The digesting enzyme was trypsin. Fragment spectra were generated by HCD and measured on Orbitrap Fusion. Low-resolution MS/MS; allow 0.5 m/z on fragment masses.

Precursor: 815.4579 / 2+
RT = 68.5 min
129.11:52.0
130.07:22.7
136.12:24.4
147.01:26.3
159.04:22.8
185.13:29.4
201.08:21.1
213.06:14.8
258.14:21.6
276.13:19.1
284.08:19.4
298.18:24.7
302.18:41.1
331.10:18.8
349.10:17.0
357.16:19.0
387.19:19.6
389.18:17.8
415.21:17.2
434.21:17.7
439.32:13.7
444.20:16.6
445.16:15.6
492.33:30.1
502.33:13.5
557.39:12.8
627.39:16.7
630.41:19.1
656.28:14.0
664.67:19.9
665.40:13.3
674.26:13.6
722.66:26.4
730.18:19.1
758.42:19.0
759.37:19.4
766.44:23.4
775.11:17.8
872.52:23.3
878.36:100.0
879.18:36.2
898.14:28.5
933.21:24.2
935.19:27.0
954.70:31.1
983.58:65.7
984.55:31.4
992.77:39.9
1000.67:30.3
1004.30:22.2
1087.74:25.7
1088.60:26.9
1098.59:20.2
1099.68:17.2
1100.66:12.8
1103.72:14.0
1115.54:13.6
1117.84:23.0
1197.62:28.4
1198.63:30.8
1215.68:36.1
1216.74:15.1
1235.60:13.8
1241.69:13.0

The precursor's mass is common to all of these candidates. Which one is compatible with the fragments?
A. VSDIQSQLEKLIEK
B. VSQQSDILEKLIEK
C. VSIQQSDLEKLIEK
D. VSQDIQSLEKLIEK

Option A: VSDIQSQLEKLIEK.

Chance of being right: 0.99
Ion assignments: y1-H2O 129.11; y1 147.01; a2 159.04; y2-H2O 258.14; y2 276.13; b3-H2O 284.08; b3 302.18; a4 387.19; y3 389.18; b4 415.21; y4 502.33; y5 or b6 630.41; y12^2 722.66; b7 758.42; y6 759.37; y7 872.52; b9-NH3 or y8-NH3 983.58; y8 1000.67; y9 1087.74; y10-H2O 1197.62; y10 1215.68; y10 M+1 1216.74; b11 1241.69